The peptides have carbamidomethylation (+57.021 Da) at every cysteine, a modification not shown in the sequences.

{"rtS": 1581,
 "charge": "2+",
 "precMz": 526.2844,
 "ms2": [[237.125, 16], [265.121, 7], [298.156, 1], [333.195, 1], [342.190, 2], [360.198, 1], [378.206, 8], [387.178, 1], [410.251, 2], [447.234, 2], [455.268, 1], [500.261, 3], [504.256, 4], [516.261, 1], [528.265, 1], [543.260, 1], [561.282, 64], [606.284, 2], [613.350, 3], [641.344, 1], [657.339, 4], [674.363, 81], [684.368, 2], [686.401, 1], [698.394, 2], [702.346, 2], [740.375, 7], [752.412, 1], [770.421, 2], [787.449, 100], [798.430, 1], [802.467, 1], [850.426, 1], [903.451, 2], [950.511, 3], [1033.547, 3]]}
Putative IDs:
* TYLIGGNWK | confident
Mods: none
Share of listed intensity explained: 87%
Bonds covered: 7 of 8
Order not shown by the fragments: W8-K9
Peaks accounted for: 237.13 [a2], 265.12 [b2], 333.20 [y2], 360.20 [b3-H2O], 378.21 [b3], 447.23 [y3], 504.26 [y4], 561.28 [y5], 657.34 [y6-NH3], 674.36 [y6], 702.35 [b7-NH3], 770.42 [y7-NH3], 787.45 [y7], 950.51 [y8]

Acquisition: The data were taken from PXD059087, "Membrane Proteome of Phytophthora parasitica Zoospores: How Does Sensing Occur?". The sample comes from Phytophthora nicotianae. Conditions of this sample: material: zoospore flagella membrane fraction; time: zoospore stage; medium: V8 liquid medium, then 2% water agar for 7 days, zoospores released in water; extract: membrane-enriched (Mem-PER), SDS-PAGE gel band in-gel tryptic digest. enzyme=trypsin. Acquired on timsTOF Pro.